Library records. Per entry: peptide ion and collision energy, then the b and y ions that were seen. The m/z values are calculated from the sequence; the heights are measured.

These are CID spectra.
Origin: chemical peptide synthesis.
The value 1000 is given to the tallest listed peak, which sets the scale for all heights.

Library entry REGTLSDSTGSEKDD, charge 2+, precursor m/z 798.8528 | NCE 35
286.151; 10 [b2] | 377.167; 90 [y3]
444.220; 40 [b4] | 506.209; 50 [y4]
557.304; 60 [b5] | 593.241; 50 [y5]
644.336; 50 [b6] | 650.263; 80 [y6]
656.281; 30 [y13^2+] | 720.802; 10 [y14^2+]
732.334; 1000 [b14^2+] | 751.310; 100 [y7]
759.363; 540 [b7] | 838.342; 270 [y8]
846.395; 60 [b8] | 947.443; 150 [b9]
953.369; 30 [y9] | 1004.464; 110 [b10]
1040.401; 50 [y10] | 1091.496; 140 [b11]
1220.539; 360 [b12] | 1311.555; 40 [y13]
1348.634; 10 [b13]

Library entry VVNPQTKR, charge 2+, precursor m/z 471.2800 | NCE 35
175.119; 60 [y1] | 199.144; 240 [b2]
266.664; 20 [y4^2+] | 303.214; 20 [y2]
313.187; 190 [b3] | 315.190; 170 [y5^2+]
372.212; 1000 [y6^2+] | 404.262; 70 [y3]
421.746; 420 [y7^2+] | 532.320; 40 [y4]
629.373; 1000 [y5] | 743.416; 600 [y6]
767.441; 20 [b7] | 842.484; 20 [y7]

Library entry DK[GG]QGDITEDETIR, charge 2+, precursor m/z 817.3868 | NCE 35
288.203; 30 [y2] | 358.172; 230 [b2]
381.685; 10 [y6^2+] | 386.185; 10 [b6^2+]
389.251; 130 [y3] | 432.209; 20 [y7^2+]
486.231; 230 [b3] | 501.230; 20 [b8^2+]
518.293; 330 [y4] | 543.252; 50 [b4]
623.265; 40 [b10^2+] | 633.320; 290 [y5]
638.804; 30 [y11^2+] | 658.279; 240 [b5]
730.331; 30 [b12^2+] | 759.873; 600 [y12^2+]
762.363; 360 [y6] | 771.363; 460 [b6]
863.411; 1000 [y7] | 872.411; 140 [b7]
976.495; 420 [y8] | 1001.453; 120 [b8]
1091.521; 190 [y9] | 1116.480; 150 [b9]
1148.543; 990 [y10] | 1245.523; 60 [b10]
1276.602; 550 [y11] | 1346.571; 50 [b11]
1459.655; 130 [b12]

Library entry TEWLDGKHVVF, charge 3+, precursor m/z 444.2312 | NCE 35
166.086; 210 [y1] | 231.098; 260 [b2]
265.155; 40 [y2] | 315.192; 70 [y5^2+]
343.703; 230 [y6^2+] | 401.216; 60 [y7^2+]
415.706; 60 [b7^2+] | 417.177; 50 [b3]
457.758; 70 [y8^2+] | 484.235; 30 [b8^2+]
501.282; 10 [y4] | 530.261; 20 [b4]
533.769; 170 [b9^2+] | 550.798; 1000 [y9^2+]
583.304; 360 [b10^2+] | 615.319; 120 [y10^2+]
629.377; 30 [y5] | 645.288; 40 [b5]
702.309; 30 [b6] | 801.425; 30 [y7]

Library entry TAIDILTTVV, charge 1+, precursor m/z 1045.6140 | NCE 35
514.287; 50 [b5] | 627.371; 100 [b6]
728.419; 100 [b7] | 829.467; 250 [b8]
928.535; 1000 [b9]

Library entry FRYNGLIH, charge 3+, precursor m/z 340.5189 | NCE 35
152.592; 40 [b2^2+] | 156.077; 200 [y1]
191.626; 80 [y3^2+] | 220.137; 120 [y4^2+]
234.124; 40 [b3^2+] | 269.161; 1000 [y2]
277.158; 200 [y5^2+] | 291.145; 470 [b4^2+]
304.177; 300 [b2] | 319.656; 450 [b5^2+]
358.690; 400 [y6^2+] | 376.198; 120 [b6^2+]
382.245; 390 [y3] | 432.740; 80 [b7^2+]
436.741; 350 [y7^2+] | 439.266; 760 [y4]
467.240; 120 [b3] | 553.309; 40 [y5]
581.283; 80 [b4] | 638.305; 80 [b5]

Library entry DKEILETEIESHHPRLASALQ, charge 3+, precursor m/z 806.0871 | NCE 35
244.129; 31 [b2] | 260.160; 21 [y2]
373.172; 52 [b3] | 428.256; 21 [y8^2+]
486.256; 62 [b4] | 489.267; 10 [y5]
496.785; 31 [y9^2+] | 536.282; 21 [b9^2+]
565.315; 21 [y10^2+] | 599.340; 52 [b5]
600.803; 52 [b10^2+] | 602.351; 21 [y6]
608.831; 52 [y11^2+] | 644.319; 10 [b11^2+]
673.352; 52 [y12^2+] | 712.849; 52 [b12^2+]
728.383; 52 [b6] | 729.894; 62 [y13^2+]
758.452; 113 [y7] | 781.378; 155 [b13^2+]
794.416; 175 [y14^2+] | 829.430; 31 [b7]
844.939; 175 [y15^2+] | 855.505; 258 [y8]
909.461; 309 [y16^2+] | 958.473; 52 [b8]
964.497; 31 [b16^2+] | 966.003; 680 [y17^2+]
992.564; 103 [y9] | 1000.016; 41 [b17^2+]
1022.545; 557 [y18^2+] | 1043.532; 41 [b18^2+]
1071.557; 52 [b9] | 1079.050; 299 [b19^2+]
1087.066; 711 [y19^2+] | 1129.623; 10 [y10]
1135.592; 1000 [b20^2+] | 1200.599; 31 [b10]
1216.655; 21 [y11] | 1424.690; 21 [b12]

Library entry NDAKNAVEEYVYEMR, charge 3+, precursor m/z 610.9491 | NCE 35
175.119; 10 [y1] | 230.077; 30 [b2]
299.636; 20 [y4^2+] | 301.114; 40 [b3]
306.159; 130 [y2] | 307.648; 30 [b6^2+]
349.171; 30 [y5^2+] | 357.182; 50 [b7^2+]
421.704; 90 [b8^2+] | 429.209; 10 [b4]
430.702; 60 [y6^2+] | 435.202; 210 [y3]
486.225; 300 [b9^2+] | 495.223; 70 [y7^2+]
543.252; 20 [b5] | 559.745; 150 [y8^2+]
567.757; 560 [b10^2+] | 598.265; 1000 [y4]
614.289; 30 [b6] | 617.291; 100 [b11^2+]
644.798; 20 [y10^2+] | 697.334; 440 [y5]
698.823; 240 [b12^2+] | 701.819; 20 [y11^2+]
713.358; 150 [b7] | 763.344; 240 [b13^2+]
765.867; 50 [y12^2+] | 801.385; 120 [y13^2+]
828.864; 140 [b14^2+] | 842.400; 110 [b8]
858.898; 30 [y14^2+] | 860.397; 190 [y6]
971.443; 200 [b9] | 989.440; 70 [y7]
1118.482; 50 [y8] | 1134.506; 90 [b10]
1233.575; 10 [b11]

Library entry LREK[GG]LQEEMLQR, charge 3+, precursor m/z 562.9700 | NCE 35
175.119; 90 [y1] | 200.121; 50 [b3^2+]
208.634; 30 [y3^2+] | 270.192; 60 [b2]
274.155; 30 [y4^2+] | 303.178; 200 [y2]
321.190; 40 [b4^2+] | 338.676; 40 [y5^2+]
377.732; 240 [b5^2+] | 399.235; 130 [b3]
403.197; 10 [y6^2+] | 416.262; 530 [y3]
441.761; 490 [b6^2+] | 467.227; 130 [y7^2+]
506.283; 480 [b7^2+] | 523.769; 140 [y8^2+]
547.302; 1000 [y4] | 570.804; 100 [b8^2+]
636.324; 440 [b9^2+] | 641.373; 250 [b4]
644.838; 120 [y9^2+] | 676.345; 580 [y5]
692.866; 200 [b10^2+] | 709.359; 80 [y10^2+]
754.457; 310 [b5] | 756.896; 260 [b11^2+]
787.409; 290 [y11^2+] | 805.387; 570 [y6]
882.516; 110 [b6] | 933.446; 130 [y7]
1011.558; 40 [b7] | 1046.530; 20 [y8]
1140.601; 10 [b8]

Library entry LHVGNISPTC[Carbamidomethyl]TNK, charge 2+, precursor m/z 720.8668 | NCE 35
251.150; 433 [b2] | 261.156; 33 [y2]
350.219; 311 [b3] | 362.203; 56 [y3]
407.240; 22 [b4] | 460.253; 56 [b9^2+]
517.750; 22 [y9^2+] | 521.283; 122 [b5]
522.234; 133 [y4] | 540.269; 33 [b10^2+]
546.261; 56 [y10^2+] | 590.793; 56 [b11^2+]
595.795; 33 [y11^2+] | 623.282; 44 [y5]
634.367; 578 [b6] | 647.814; 33 [b12^2+]
664.325; 367 [y12^2+] | 807.367; 755 [y7]
818.452; 11 [b8] | 919.500; 44 [b9]
920.451; 200 [y8] | 1034.494; 133 [y9]
1079.530; 44 [b10] | 1091.515; 855 [y10]
1180.578; 33 [b11] | 1190.583; 1000 [y11]
1294.621; 44 [b12]

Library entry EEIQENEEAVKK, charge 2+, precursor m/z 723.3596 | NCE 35
259.092; 140 [b2] | 352.203; 30 [y6^2+]
372.177; 150 [b3] | 445.313; 10 [y4]
500.235; 100 [b4] | 537.775; 140 [y9^2+]
574.356; 90 [y5] | 594.317; 1000 [y10^2+]
629.278; 160 [b5] | 650.307; 100 [b11^2+]
658.838; 160 [y11^2+] | 703.398; 10 [y6]
817.441; 800 [y7] | 872.363; 70 [b7]
946.484; 950 [y8] | 1001.406; 20 [b8]
1072.443; 10 [b9] | 1074.543; 500 [y9]
1187.627; 170 [y10] | 1299.606; 150 [b11]
1316.669; 20 [y11]

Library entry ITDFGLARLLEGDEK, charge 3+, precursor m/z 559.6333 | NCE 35
215.139; 180 [b2] | 276.155; 100 [y2]
330.166; 60 [b3] | 437.743; 40 [b8^2+]
448.204; 40 [y4] | 477.234; 40 [b4]
494.285; 40 [b9^2+] | 600.833; 160 [y11^2+]
647.340; 20 [b6] | 674.367; 180 [y12^2+]
690.330; 40 [y6] | 701.372; 60 [b13^2+]
731.880; 1000 [y13^2+] | 782.404; 760 [y14^2+]
803.415; 40 [y7]

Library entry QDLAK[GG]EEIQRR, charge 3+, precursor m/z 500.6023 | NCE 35
175.119; 30 [y1] | 230.143; 20 [y3^2+]
244.093; 20 [b2] | 286.685; 260 [y4^2+]
351.206; 390 [y5^2+] | 357.177; 10 [b3]
415.728; 910 [y6^2+] | 428.214; 20 [b4]
459.279; 20 [y3] | 464.722; 10 [b7^2+]
536.797; 1000 [y7^2+] | 572.363; 990 [y4]
628.857; 490 [y9^2+] | 663.344; 60 [b10^2+]